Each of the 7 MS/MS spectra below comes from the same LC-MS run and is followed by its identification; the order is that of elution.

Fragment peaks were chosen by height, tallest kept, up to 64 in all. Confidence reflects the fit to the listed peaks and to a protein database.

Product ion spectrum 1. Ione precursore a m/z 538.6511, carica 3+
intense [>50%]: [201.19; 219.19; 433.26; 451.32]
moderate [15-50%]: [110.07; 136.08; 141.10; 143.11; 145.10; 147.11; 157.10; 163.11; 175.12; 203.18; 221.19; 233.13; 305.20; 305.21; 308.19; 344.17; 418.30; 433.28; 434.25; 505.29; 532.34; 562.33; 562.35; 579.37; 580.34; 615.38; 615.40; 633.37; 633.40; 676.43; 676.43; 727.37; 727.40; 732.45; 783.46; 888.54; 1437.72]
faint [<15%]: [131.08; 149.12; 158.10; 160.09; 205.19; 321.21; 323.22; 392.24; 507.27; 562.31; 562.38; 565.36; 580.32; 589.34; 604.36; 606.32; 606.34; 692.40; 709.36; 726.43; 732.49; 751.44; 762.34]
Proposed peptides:
1) [iTRAQ8plex]-QVTVVGFQK[iTRAQ8plex], probability 99%
Identified fragments:
| m/z | ion |
|---|---|
| 305.21 | whole tag |
| 392.24 | y4^2 |
| 433.26 | b1 |
| 451.32 | y1 |
| 532.34 | b2 |
| 562.35 | y2-17 |
| 579.37 | y2 |
| 615.38 | b3-18 |
| 633.40 | b3 |
| 726.43 | y3 |
| 732.45 | b4 |
| 783.46 | y4 |
| 888.54 | b6 |

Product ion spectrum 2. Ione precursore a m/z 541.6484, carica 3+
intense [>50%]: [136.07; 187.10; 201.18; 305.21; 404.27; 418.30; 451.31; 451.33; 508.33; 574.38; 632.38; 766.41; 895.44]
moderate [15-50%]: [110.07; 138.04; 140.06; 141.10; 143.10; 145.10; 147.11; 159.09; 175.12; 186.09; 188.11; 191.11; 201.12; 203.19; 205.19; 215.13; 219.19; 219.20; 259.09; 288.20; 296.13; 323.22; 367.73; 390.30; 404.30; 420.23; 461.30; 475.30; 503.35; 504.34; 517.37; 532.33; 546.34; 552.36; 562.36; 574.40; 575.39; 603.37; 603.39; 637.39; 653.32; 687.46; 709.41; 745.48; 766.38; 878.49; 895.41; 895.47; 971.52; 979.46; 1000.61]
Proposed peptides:
1) [iTRAQ8plex]-VVEISGPWK[iTRAQ8plex], probability 90%
Identified fragments:
| m/z | ion |
|---|---|
| 159.09 | imm W |
| 305.21 | whole tag |
| 367.73 | y3^2 |
| 404.27 | b1 |
| 451.31 | y1 |
| 503.35 | b2 |
| 632.38 | b3 |
| 637.39 | y2 |
| 745.48 | b4 |
| 878.49 | y5 |

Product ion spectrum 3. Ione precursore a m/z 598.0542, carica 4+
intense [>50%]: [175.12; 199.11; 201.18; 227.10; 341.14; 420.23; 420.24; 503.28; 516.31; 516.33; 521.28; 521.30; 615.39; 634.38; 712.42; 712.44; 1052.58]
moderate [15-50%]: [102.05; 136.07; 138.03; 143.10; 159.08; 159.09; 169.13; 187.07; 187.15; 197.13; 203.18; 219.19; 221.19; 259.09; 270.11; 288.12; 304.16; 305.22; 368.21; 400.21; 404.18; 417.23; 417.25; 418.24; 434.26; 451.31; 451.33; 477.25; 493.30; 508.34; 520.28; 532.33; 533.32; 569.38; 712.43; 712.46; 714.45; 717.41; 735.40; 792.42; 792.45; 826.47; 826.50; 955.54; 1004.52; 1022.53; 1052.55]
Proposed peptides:
1) [iTRAQ8plex]-DTITGETLSDPENPVVLER, probability 99%
Identified fragments:
| m/z | ion |
|---|---|
| 102.05 | imm E |
| 175.12 | y1 |
| 270.11 | int TGE-18 |
| 288.12 | int TGE |
| 304.16 | y2 |
| 400.21 | y3-17 |
| 417.25 | y3 |
| 420.24 | b1 |
| 493.30 | a2 |
| 503.28 | b2-18 |
| 516.31 | y4 |
| 521.28 | b2 |
| 615.39 | y5 |
| 634.38 | b3 |
| 712.44 | y6 |
| 717.41 | b4-18 |
| 792.45 | b5 |
| 826.47 | y7 |
| 1004.52 | b7-18 |
| 1022.53 | b7 |
| 1052.58 | y9 |

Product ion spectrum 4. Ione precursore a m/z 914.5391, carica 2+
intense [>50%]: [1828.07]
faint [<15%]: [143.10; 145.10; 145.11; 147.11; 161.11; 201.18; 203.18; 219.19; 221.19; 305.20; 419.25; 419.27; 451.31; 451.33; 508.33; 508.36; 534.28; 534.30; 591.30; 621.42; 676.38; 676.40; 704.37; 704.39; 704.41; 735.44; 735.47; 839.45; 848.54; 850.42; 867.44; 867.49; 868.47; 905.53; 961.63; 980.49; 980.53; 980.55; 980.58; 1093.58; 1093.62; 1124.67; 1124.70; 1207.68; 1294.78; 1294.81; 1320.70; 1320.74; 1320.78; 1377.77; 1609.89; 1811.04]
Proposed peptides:
1) [iTRAQ8plex]-NDGIYIINLGK[iTRAQ8plex], probability 99%
Identified fragments:
| m/z | ion |
|---|---|
| 419.25 | b1 |
| 451.31 | y1 |
| 508.33 | y2 |
| 534.28 | b2 |
| 591.30 | b3 |
| 621.42 | y3 |
| 704.39 | b4 |
| 735.47 | y4 |
| 848.54 | y5 |
| 850.42 | b5-17 |
| 867.44 | b5 |
| 905.53 | p-18^2 |
| 961.63 | y6 |
| 980.53 | b6 |
| 1093.62 | b7 |
| 1124.70 | y7 |
| 1207.68 | b8 |
| 1294.81 | y9 |
| 1320.74 | b9 |
| 1377.77 | b10 |
| 1828.07 | p |

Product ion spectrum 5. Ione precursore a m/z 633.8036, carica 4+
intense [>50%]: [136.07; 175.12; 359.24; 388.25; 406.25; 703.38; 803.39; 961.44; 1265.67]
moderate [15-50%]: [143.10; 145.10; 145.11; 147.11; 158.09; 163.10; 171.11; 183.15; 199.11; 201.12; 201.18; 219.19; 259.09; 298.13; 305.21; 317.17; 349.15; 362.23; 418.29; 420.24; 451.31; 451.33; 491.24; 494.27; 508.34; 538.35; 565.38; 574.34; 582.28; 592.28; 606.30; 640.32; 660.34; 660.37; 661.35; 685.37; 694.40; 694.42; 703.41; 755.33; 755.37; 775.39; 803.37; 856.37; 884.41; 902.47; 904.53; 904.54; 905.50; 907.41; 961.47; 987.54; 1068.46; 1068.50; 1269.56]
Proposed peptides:
1) [iTRAQ8plex]-TPAEVNAYLSNPSEYTNAMR, probability 90%
Identified fragments:
| m/z | ion |
|---|---|
| 136.07 | imm Y |
| 158.09 | y1-17 |
| 175.12 | y1 |
| 406.25 | b1 |
| 491.24 | y4 |
| 574.34 | b3 |
| 592.28 | y5 |
| 884.41 | y7 |
| 987.54 | b7 |
| 1269.56 | y11 |

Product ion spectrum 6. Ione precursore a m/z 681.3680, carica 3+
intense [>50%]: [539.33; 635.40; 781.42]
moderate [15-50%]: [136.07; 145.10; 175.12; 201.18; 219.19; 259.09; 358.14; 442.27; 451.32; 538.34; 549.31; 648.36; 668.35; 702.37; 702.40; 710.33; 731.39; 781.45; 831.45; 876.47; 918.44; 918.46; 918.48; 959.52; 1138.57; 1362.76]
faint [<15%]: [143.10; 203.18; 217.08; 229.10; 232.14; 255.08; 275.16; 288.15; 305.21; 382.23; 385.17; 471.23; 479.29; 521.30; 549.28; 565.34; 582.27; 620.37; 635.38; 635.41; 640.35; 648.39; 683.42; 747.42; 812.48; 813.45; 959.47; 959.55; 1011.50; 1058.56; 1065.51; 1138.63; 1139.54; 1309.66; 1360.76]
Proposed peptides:
1) [iTRAQ8plex]-DTFLPMELGVPSK[iTRAQ8plex], probability 90%
Identified fragments:
| m/z | ion |
|---|---|
| 305.21 | whole tag |
| 451.32 | y1 |
| 538.34 | y2 |
| 635.41 | y3 |
| 640.35 | a3 |
| 668.35 | b3 |
| 781.45 | b4 |
| 1138.57 | b7 |

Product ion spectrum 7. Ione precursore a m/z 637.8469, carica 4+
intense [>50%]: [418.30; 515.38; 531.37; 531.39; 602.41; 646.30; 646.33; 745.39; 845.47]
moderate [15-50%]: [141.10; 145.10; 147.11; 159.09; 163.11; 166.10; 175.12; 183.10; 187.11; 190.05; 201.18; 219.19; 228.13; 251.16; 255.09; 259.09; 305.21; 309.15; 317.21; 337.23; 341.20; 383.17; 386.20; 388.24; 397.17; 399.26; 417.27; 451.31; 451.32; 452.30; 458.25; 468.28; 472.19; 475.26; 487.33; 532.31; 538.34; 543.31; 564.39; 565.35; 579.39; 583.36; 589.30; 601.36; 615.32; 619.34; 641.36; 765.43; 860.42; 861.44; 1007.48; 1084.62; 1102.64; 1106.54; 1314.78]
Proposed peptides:
1) [iTRAQ8plex]-LLAAGDLSGLVQVFDVGGGSAAAR, probability 99%
Identified fragments:
| m/z | ion |
|---|---|
| 175.12 | y1 |
| 418.30 | b1 |
| 475.26 | y5 |
| 531.39 | b2 |
| 589.30 | y7 |
| 602.41 | b3 |
| 646.33 | y8 |
| 745.39 | y9 |
| 860.42 | y10 |
| 1007.48 | y11 |
| 1084.62 | b9-18 |
| 1102.64 | b9 |
| 1106.54 | y12 |
| 1314.78 | b11 |

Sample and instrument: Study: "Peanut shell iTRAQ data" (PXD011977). The origin of the sample is Arachis hypogaea. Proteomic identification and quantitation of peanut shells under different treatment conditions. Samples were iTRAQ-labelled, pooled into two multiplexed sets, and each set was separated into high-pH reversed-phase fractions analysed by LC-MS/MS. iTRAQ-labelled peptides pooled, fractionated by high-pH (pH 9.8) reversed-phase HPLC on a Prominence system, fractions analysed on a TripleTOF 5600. Sample details: run type: fraction series; material: shell; extract: high-pH reversed-phase peptide fraction; itraq channels: mixed treatment conditions. Proteins were proteolysed with trypsin. Acquisition instrument: TripleTOF 5600.